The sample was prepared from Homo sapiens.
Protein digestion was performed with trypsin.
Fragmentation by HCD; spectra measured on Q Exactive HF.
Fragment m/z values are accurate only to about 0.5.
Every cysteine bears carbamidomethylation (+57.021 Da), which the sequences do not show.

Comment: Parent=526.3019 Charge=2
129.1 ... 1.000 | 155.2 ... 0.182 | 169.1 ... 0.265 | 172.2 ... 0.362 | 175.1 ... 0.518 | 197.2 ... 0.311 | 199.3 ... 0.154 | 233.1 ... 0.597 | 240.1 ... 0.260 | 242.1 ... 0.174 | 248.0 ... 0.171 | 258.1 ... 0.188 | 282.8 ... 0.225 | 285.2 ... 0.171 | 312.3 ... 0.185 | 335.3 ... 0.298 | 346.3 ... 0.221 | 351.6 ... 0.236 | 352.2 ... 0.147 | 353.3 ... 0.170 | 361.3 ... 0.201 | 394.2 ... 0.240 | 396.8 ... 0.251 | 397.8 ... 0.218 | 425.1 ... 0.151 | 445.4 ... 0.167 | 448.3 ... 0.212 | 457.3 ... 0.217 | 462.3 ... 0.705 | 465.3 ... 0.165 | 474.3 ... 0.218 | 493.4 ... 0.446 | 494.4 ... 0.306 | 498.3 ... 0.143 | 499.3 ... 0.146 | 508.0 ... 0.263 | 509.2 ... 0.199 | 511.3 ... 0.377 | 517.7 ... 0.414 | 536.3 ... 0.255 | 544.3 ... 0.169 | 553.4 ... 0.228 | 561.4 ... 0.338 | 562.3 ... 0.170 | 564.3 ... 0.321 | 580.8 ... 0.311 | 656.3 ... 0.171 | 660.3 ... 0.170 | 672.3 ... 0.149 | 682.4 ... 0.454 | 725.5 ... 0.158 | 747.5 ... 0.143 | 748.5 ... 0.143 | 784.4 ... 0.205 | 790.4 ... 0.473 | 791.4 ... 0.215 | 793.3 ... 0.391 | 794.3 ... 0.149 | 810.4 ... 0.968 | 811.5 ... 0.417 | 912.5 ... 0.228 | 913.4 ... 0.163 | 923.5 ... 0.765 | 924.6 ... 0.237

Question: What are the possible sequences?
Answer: KLQEQIHR (0.99)

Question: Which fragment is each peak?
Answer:
y1	175.1
y2	312.3
y3	425.1
y4	553.4
y5	682.4
y6	810.4
y7	923.5
y7++	462.3
b2	242.1
b4	499.3
b3-H2O	352.2
b3-NH3	353.3
p-H2O++	517.7
y6 13C	811.5
y7 13C	924.6

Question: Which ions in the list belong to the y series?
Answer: y1, y2, y3, y4, y5, y6 and y7.